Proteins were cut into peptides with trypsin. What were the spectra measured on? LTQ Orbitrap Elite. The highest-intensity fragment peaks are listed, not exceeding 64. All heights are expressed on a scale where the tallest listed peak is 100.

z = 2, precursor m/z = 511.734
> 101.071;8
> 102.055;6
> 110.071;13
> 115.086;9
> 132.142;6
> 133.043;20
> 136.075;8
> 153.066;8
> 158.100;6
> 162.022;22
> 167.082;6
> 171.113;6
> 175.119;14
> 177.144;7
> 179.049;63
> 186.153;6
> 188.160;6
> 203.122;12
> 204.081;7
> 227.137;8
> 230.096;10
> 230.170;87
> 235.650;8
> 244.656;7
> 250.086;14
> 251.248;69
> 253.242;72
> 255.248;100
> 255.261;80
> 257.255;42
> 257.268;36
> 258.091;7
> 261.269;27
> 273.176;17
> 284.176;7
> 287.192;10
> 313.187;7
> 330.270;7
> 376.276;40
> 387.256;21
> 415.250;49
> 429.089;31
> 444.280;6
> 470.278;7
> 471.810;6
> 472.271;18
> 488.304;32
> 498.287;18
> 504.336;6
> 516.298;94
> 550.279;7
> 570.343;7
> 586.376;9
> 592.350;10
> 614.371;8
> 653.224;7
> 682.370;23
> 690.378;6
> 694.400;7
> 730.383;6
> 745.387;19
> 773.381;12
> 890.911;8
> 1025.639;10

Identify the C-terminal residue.
C, cysteine.

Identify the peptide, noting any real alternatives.
[+229.1629]-GQTPC[+57.0215]AC[+57.0215]
Estimated confidence: very likely
Also possible: nothing close

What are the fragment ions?
| m/z | ion |
|---|---|
| 179.049 | y1 |
| 250.086 | y2 |
| 287.192 | b1 |
| 415.250 | b2 |
| 516.298 | b3 |
| 773.381 | b5 |
| 498.287 | b3-H2O |
| 387.256 | a2 |
| 488.304 | a3 |
| 745.387 | a5 |
| 101.071 | imm(Q) |
| 133.043 | imm(C(cam)) |
| 230.170 | whole tag |

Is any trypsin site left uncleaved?
No missed cleavages.

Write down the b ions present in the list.
b1, b2, b3 and b5.

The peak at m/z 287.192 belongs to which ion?
m/z 287.192 is assigned as b1, that is, the first residue (G), charge 1+.